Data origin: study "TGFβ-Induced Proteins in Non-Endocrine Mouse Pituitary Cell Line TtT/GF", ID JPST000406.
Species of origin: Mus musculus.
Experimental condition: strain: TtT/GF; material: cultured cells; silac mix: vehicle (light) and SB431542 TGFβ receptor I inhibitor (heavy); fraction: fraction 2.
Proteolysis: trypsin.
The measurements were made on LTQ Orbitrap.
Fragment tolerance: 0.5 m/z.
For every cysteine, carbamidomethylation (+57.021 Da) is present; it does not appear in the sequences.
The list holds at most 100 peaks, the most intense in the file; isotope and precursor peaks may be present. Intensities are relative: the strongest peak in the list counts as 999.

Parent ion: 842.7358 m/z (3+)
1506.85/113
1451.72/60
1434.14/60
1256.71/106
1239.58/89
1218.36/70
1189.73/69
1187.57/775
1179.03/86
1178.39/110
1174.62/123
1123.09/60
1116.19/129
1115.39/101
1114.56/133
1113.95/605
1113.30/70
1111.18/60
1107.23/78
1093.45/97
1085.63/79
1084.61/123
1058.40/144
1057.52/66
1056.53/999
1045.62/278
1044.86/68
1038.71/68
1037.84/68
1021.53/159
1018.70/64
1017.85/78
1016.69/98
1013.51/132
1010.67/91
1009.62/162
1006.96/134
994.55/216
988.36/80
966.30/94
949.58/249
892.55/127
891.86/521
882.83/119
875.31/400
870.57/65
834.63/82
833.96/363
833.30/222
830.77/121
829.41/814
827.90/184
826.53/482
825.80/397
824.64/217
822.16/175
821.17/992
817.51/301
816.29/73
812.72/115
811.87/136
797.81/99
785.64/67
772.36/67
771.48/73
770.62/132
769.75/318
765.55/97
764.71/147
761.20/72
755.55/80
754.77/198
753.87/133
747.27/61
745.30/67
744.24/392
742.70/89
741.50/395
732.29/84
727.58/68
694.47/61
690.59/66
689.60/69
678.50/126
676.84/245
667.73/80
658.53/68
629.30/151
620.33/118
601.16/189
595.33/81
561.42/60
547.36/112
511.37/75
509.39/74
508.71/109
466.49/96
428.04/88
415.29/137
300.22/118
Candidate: TVLSANADHMAQIEGLMDDVDFK[+6.0201]
Reliability: 0.99
PTMs: a heavy SILAC label on K23
Mass error: -0.7 ppm
Bonds covered: 12 of 22
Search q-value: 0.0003
Taxon: Mus musculus
Precursor neutral mass: 2525.186 Da
Order taken from the database: T1-L3, S4-Q12
Explained peaks: [(300.22, "y2"), (415.29, "y3"), (629.30, "y5"), (744.24, "y6"), (875.31, "y7"), (988.36, "y8"), (1045.62, "y9"), (1174.62, "y10"), (1107.23, "y20^2"), (1239.58, "b12"), (620.33, "b12^2"), (676.84, "b13^2"), (741.50, "b14^2"), (769.75, "b15^2"), (826.53, "b16^2"), (891.86, "b17^2"), (949.58, "b18^2"), (1006.96, "b19^2"), (1056.53, "b20^2"), (1113.95, "b21^2"), (1187.57, "b22^2"), (1093.45, "b11-H2O"), (547.36, "b11-H2O^2"), (667.73, "b13-H2O^2"), (817.51, "b16-H2O^2"), (882.83, "b17-H2O^2"), (745.30, "y6 isotope")]